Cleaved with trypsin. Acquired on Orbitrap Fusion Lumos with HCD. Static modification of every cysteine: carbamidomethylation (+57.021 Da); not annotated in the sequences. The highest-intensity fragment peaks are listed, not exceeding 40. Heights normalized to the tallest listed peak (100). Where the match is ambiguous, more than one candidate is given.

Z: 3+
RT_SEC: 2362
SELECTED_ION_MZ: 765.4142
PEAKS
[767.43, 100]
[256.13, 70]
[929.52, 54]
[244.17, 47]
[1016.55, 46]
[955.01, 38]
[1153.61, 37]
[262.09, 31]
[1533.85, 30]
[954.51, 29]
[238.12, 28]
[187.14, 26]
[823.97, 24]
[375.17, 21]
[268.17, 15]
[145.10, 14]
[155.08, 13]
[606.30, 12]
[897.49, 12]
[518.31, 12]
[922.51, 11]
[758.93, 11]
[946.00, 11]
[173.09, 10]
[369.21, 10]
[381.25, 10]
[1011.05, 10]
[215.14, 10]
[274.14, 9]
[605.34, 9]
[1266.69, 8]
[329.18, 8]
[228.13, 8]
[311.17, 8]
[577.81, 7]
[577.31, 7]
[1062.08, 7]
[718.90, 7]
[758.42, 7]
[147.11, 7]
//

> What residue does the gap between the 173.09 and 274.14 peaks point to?
Here the gap is 101.05, a match for threonine (T) with its residue mass of 101.05.

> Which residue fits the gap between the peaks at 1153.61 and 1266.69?
Here the gap is 113.08, a match for leucine or isoleucine (L/I) with its residue mass of 113.08.

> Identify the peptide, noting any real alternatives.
{"ATTLNM(+15.99)LPGLIHSPLICTTPK": "99%"}

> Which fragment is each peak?
147.11 = y1 | 244.17 = y2 | 606.30 = y5 | 929.52 = y8 | 1016.55 = y9 | 1153.61 = y10 | 577.31 = y10²⁺ | 1266.69 = y11 | 718.90 = y13²⁺ | 1533.85 = y14 | 767.43 = y14²⁺ | 823.97 = y15²⁺ | 897.49 = y16²⁺ | 954.51 = y17²⁺ | 1011.05 = y18²⁺ | 173.09 = b2 | 274.14 = b3 | 758.42 = y14-H2O²⁺ | 922.51 = y17-CH4SO²⁺ | 946.00 = y17-NH3²⁺ | 155.08 = b2-H2O | 256.13 = b3-H2O | 369.21 = b4-H2O | 145.10 = a2 | 187.14 = TL-CO internal | 215.14 = TL internal | 228.13 = LN internal | 262.09 = NM(+15.99) internal | 268.17 = LPG internal | 311.17 = TLN-H2O internal | 329.18 = TLN internal | 375.17 = LNM(+15.99) internal | 381.25 = LPGL internal | 518.31 = PGLIH internal | 605.34 = PGLIHS internal | 577.81 = y10²⁺ isotope | 758.93 = y14-H2O²⁺ isotope | 955.01 = y17²⁺ isotope

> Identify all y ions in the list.
y1, y2, y5, y8, y9, y10, y11, y13, y14, y15, y16, y17 and y18.